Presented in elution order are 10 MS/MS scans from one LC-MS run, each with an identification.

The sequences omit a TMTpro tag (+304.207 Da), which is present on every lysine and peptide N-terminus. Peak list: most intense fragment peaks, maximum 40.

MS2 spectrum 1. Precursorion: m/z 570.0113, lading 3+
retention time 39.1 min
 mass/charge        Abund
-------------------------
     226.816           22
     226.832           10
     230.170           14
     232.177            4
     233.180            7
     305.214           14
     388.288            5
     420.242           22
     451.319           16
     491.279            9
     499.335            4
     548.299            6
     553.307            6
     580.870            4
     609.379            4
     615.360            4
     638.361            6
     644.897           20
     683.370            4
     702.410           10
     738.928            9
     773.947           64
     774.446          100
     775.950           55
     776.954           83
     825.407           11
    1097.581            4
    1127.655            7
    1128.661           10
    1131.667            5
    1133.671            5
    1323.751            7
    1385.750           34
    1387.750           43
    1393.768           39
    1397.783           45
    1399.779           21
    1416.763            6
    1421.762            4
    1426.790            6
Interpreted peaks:
mz,ion
451.319,y1 +K
499.335,y3²⁺ +NK
580.870,y4²⁺ +Y
609.379,y5²⁺ +G
644.897,y6²⁺ +A
420.242,b1 +D
491.279,b2 +A
548.299,b3 +G
825.407,b5 +YN
305.214,tag ion
Peptide call: DAGYNKK, 0.90
Mods: only the fixed ones
Bond coverage: 6 of 6
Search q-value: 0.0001

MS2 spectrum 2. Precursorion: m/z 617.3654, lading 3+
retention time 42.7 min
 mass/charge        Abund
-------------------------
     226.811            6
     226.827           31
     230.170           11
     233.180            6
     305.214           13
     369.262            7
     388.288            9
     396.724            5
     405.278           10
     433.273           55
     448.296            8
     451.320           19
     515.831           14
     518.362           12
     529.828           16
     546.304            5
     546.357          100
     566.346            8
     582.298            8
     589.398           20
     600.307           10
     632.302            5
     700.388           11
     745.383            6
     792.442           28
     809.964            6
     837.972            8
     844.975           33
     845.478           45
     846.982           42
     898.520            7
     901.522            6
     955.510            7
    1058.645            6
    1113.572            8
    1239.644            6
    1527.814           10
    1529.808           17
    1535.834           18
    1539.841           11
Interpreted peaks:
mz,ion
451.320,y1 +K
566.346,y2 +D
792.442,y4 +PE
396.724,y4²⁺
955.510,y5 +Y
1113.572,y7 +GT
369.262,b1²⁺ +K
448.296,b3²⁺ +GT
1058.645,b4 +Y
529.828,b4²⁺
700.388,b7²⁺ +PED
305.214,tag ion
Peptide call: KGTYPEDK, 0.99
Mods: only the fixed ones
Bond coverage: 5 of 7
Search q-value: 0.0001

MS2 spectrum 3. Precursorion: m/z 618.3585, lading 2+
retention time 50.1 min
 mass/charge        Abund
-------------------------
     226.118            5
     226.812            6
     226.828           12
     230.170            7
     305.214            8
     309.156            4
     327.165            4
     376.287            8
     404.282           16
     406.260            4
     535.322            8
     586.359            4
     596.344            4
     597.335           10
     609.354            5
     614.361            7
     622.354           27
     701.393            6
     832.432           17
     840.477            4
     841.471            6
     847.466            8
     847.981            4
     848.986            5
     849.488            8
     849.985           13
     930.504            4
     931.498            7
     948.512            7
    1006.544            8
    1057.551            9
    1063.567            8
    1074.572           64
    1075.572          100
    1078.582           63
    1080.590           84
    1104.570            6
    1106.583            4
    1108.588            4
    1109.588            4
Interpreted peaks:
mz,ion
614.361,y5
701.393,y6 +S
832.432,y7 +M
404.282,b1 +V
535.322,b2 +M
622.354,b3 +S
847.466,b5 +PQ
948.512,b6 +T
597.335,y5-NH3
930.504,b6-H2O
376.287,a1
609.354,prec-H2O²⁺
309.156,int. PQT-H2O
327.165,int. PQT
305.214,tag ion
Peptide call: VMSPQTIR, 0.99
Mods: only the fixed ones
Bond coverage: 5 of 7
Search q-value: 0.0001

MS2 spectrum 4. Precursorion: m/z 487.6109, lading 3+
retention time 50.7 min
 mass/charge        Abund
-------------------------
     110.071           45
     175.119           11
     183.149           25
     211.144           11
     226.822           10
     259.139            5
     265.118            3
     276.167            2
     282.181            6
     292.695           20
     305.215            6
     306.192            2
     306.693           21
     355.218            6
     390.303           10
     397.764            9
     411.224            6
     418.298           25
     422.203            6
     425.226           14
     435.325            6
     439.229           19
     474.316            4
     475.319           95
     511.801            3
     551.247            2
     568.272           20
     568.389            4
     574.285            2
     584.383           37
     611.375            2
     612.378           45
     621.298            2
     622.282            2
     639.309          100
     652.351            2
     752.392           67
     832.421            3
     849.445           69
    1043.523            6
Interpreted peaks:
mz,ion
175.119,y1 +R
276.167,y2 +T
439.229,y3 +Y
568.272,y4 +E
639.309,y5 +A
752.392,y6 +L
849.445,y7 +P
425.226,y7²⁺
1043.523,y9 +GH
418.298,b1 +L
475.319,b2 +G
612.378,b3 +H
306.693,b3²⁺
355.218,b4²⁺ +P
511.801,b7²⁺ +LAE
259.139,y2-NH3
422.203,y3-NH3
551.247,y4-NH3
621.298,y5-H2O
622.282,y5-NH3
832.421,y7-NH3
390.303,a1
584.383,a3
183.149,int. PL-CO
211.144,int. PL
265.118,int. YT
282.181,int. PLA
411.224,int. PLAE
574.285,int. PLAEY
110.071,imm(H)
305.215,tag ion
Peptide call: LGHPLAEYTR, 0.99
Mods: only the fixed ones
Bond coverage: 9 of 9
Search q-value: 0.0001

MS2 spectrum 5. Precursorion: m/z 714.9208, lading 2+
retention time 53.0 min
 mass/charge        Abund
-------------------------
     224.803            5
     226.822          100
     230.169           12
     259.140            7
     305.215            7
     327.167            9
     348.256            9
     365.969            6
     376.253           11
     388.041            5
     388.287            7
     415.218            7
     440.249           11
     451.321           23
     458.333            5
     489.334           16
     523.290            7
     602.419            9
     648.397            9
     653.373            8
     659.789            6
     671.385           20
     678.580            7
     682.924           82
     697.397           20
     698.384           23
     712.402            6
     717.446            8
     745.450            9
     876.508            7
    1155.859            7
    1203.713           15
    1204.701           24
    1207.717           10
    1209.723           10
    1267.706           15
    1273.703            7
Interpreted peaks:
mz,ion
451.321,y1 +K
712.402,y3 +NM[Oxidation]
376.253,b1 +A
489.334,b2 +L
602.419,b3 +I
717.446,b4 +D
648.397,y3-CH4SO
876.508,y5-CH4SO
348.256,a1
682.924,prec-CH4SO²⁺
305.215,tag ion
Peptide call: ALIDNM[Oxidation]K, 0.90
Mods: oxidation on M6
Bond coverage: 5 of 6
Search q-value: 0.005

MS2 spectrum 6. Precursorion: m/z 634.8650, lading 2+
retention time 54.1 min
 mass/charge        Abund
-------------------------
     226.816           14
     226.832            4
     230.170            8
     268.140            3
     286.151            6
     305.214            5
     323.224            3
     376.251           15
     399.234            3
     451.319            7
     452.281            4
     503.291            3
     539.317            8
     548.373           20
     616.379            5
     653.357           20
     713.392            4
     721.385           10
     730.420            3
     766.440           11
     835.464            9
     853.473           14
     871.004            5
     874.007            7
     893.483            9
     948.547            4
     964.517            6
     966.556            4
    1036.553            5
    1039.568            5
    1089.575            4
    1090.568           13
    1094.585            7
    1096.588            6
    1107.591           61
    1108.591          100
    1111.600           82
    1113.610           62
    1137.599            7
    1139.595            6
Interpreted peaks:
mz,ion
503.291,y4
616.379,y5 +L
730.420,y6 +N
893.483,y7 +Y
376.251,b1 +A
539.317,b2 +Y
653.357,b3 +N
766.440,b4 +L
853.473,b5 +S
966.556,b6 +L
286.151,y2-NH3
399.234,y3-NH3
713.392,y6-NH3
835.464,b5-H2O
948.547,b6-H2O
305.214,tag ion
Peptide call: AYNLSLQR, 0.99
Mods: only the fixed ones
Bond coverage: 6 of 7
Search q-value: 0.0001

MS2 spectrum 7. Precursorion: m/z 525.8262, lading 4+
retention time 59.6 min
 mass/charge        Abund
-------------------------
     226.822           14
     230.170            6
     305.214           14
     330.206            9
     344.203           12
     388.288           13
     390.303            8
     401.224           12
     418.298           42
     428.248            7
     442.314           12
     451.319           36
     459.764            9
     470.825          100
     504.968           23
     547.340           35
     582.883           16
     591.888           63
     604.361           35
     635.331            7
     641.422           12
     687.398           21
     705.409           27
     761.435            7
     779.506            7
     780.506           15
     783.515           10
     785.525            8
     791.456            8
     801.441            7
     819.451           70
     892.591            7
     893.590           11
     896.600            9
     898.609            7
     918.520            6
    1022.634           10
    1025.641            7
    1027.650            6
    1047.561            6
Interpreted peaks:
mz,ion
451.319,y1 +K
442.314,y2²⁺ +K
470.825,y3²⁺ +G
591.888,y5²⁺ +EL
641.422,y6²⁺ +V
418.298,b1 +L
547.340,b2 +E
604.361,b3 +G
705.409,b4 +T
819.451,b5 +N
918.520,b6 +V
1047.561,b7 +E
582.883,y5-H2O²⁺
687.398,b4-H2O
801.441,b5-H2O
390.303,a1
791.456,a5
305.214,tag ion
Peptide call: LEGTNVELGKK, 0.99
Mods: only the fixed ones
Bond coverage: 10 of 10
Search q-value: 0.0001

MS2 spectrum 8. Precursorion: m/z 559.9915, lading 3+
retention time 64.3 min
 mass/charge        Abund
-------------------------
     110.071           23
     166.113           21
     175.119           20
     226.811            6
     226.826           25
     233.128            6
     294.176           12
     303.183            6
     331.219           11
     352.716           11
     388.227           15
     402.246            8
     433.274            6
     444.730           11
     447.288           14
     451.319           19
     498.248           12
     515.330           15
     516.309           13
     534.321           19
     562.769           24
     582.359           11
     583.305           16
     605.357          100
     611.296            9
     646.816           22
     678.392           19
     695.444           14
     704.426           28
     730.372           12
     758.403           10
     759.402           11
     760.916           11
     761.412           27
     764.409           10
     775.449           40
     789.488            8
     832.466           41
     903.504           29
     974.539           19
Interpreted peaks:
mz,ion
175.119,y1 +R
402.246,y3 +NI
515.330,y4 +I
678.392,y5 +Y
388.227,y6²⁺ +P
832.466,y7 +G
974.539,y9 +AA
433.274,b2 +GA
534.321,b3 +T
605.357,b4 +A
704.426,b5 +V
516.309,b3-H2O
Peptide call: GATAVAAGPYINIR, 0.99
Mods: only the fixed ones
Bond coverage: 10 of 13
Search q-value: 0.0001

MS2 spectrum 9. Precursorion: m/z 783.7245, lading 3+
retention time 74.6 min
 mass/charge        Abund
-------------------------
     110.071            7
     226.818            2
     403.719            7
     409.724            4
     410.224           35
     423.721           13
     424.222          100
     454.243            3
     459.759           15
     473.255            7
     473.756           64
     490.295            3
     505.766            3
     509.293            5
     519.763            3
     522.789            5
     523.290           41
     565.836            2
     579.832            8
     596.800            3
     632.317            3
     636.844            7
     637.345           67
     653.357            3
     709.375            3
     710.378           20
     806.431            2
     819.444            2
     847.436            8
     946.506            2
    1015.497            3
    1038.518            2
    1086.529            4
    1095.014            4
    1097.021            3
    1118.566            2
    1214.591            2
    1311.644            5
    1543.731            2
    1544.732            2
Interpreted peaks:
mz,ion
1015.497,y8
1086.529,y9 +A
1214.591,y11 +GA
1311.644,y12 +P
1543.731,y14 +TM
806.431,b4
403.719,b4²⁺
454.243,b5²⁺ +T
1038.518,b6 +M
519.763,b6²⁺
596.800,b8²⁺ +PG
632.317,b9²⁺ +A
1544.732,y14 13C
Peptide call: RETDTMPGAAGSSWYFLR, 0.90
Mods: only the fixed ones
Bond coverage: 7 of 17
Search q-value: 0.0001

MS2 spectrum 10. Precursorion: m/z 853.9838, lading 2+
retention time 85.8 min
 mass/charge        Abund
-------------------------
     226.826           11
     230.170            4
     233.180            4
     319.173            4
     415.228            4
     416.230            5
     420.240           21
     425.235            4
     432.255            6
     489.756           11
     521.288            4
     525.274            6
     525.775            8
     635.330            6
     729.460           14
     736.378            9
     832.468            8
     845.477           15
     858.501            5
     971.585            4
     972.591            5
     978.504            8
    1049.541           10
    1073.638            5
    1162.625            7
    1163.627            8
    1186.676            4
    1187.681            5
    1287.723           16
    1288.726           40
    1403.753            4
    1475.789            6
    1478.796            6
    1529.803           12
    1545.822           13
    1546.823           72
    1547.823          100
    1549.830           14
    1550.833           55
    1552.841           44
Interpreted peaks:
mz,ion
319.173,y3 +GSR
432.255,y4 +L
729.460,y7 +ALI
858.501,y8 +E
971.585,y9 +I
1186.676,y11 +NT
1287.723,y12 +T
420.240,b1 +D
521.288,b2 +T
635.330,b3 +N
736.378,b4 +T
978.504,b6 +IE
1049.541,b7 +A
1162.625,b8 +L
415.228,y4-NH3
972.591,y9 13C
1163.627,b8 13C
1187.681,y11 13C
Peptide call: DTNTIEALILGSR, 0.99
Mods: only the fixed ones
Bond coverage: 10 of 12
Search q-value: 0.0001

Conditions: Sample species: Bdellovibrio bacteriovorus HD100. Sample details: strain: HD100 and K-12 MG1655; material: cell pellet; genotype: wild type; medium: Ca/HEPES buffer. Proteolytic enzyme: trypsin. The instrument in this experiment was Orbitrap Fusion Lumos.